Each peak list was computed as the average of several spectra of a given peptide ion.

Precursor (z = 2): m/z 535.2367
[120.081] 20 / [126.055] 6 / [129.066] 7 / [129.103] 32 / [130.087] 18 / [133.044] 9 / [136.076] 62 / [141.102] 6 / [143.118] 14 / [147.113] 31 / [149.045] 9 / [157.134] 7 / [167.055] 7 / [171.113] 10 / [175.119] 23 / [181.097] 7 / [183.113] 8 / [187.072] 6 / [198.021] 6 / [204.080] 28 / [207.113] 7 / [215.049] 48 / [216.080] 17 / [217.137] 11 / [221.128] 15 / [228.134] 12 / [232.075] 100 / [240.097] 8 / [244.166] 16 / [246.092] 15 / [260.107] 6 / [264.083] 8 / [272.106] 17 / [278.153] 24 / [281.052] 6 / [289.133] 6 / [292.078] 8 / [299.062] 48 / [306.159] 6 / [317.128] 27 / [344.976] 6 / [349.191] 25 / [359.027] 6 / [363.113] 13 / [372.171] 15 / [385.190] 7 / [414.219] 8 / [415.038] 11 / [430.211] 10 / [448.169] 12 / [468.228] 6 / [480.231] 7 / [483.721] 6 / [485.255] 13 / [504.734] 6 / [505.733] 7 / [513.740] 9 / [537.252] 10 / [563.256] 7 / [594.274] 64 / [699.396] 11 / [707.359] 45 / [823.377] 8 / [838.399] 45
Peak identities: y(1) at 147.113 | y(2) at 278.153 | y(3) at 349.191 | y(4) at 480.231 | y(5) at 537.252 | y(6) at 594.274 | y(7) at 707.359 | y(8) at 838.399 | b(2) at 232.075 | b(3) at 363.113 | y(1)-H2O at 129.103 | y(1)-NH3 at 130.087 | a(2) at 204.080 | internal-LGG at 228.134 | internal-GGM at 246.092 | internal-GMA at 260.107 | internal-GGMA at 317.128 | C(cam) immonium at 133.044
Proposed peptide: AC(cam)MLGGMAMK
Confidence: confident
Modified residues: carbamidomethylation on C2; Elemental formula: C42H76N12O12S4; Calculated monoisotopic mass: 1068.4589 Da; Share of listed intensity explained: 47%; Bonds covered: 8 of 9

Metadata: Sample from Escherichia coli. The fragmentation method was HCD.